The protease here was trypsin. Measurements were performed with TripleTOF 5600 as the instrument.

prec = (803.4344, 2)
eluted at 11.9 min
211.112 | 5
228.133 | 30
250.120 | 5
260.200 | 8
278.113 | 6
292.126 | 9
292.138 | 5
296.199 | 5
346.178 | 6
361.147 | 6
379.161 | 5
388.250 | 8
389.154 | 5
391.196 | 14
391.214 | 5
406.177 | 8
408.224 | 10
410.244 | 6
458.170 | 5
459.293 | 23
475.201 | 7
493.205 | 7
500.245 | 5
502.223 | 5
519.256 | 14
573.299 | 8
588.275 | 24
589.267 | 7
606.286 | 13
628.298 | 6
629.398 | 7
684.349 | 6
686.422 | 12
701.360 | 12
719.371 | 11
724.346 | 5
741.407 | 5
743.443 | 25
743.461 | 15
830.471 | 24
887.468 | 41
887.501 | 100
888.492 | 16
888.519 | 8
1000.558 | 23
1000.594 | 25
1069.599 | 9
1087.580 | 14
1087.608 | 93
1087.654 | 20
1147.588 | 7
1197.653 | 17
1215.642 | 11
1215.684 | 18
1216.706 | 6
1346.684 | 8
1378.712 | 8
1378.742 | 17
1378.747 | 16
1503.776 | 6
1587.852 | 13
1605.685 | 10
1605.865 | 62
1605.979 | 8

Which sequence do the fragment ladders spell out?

With m/z 803.4344 and charge 2+, the precursor has a neutral mass of 1604.854 Da.

Take water plus a proton (19.018) as the start and read the y series from the C-terminus:
y2 260.200: +241.182 = a mass that would fit K + L/I
y3 388.250: +128.050 = Q
y4 459.293: +71.043 = A
y6 629.398: +170.105 = a mass that would fit A + V, or G + L/I
y7 686.422: +57.024 = G
y8 743.443: +57.021 = G
y9 830.471: +87.028 = S
y10 887.501: +57.030 = G
y11 1000.594: +113.093 = L/I
y12 1087.608: +87.014 = S
y13 1215.684: +128.076 = Q
y14 1378.742: +163.058 = Y
Gap from the last y ion to MH+: 227.12 = a mass that would fit A + R, or L/I + N, or Q + V

b series read N-terminus first; origin at a proton (1.007):
b2 228.133: +227.126 = a mass that would fit A + R, or L/I + N, or Q + V
b3 391.196: +163.063 = Y
b4 519.256: +128.060 = Q
b5 606.286: +87.030 = S
b6 719.371: +113.085 = L/I
b? 1147.588: +428.217 = a gap, left open
b? 1346.684: +199.096 = a mass that would fit A + Q
MH+ less water exceeds the last b ion by 241.17, corresponding to a mass that would fit K + L/I

Putting the steps together: <227.126>YQSLGSGG<170.105>AQ<241.182>. This is not a full sequence. Read L as L or I.

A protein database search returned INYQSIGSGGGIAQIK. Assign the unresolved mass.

IN accounts for the 227.126 gap (calc. 227.127).
GI accounts for the 170.105 gap (calc. 170.106).
IK accounts for the 241.182 gap (calc. 241.179).
Its calculated mass is 1604.852 Da, and the precursor gives 1604.854.

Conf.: 99%
Matched peaks:
228.133  b2
250.120  internal NY-CO
260.200  y2
278.113  internal NY
379.161  internal YQS
388.250  y3
391.196  b3
459.293  y4
493.205  internal NYQS
502.223  b4-NH3
519.256  b4
588.275  b5-H2O
589.267  b5-NH3
606.286  b5
629.398  y6
686.422  y7
701.360  b6-H2O
719.371  b6
743.443  y8
830.471  y9
887.501  y10
1000.594  y11
1069.599  y12-H2O
1087.608  y12
1147.588  b12
1197.653  y13-H2O
1215.684  y13
1346.684  b14
1378.742  y14
1605.865  precursor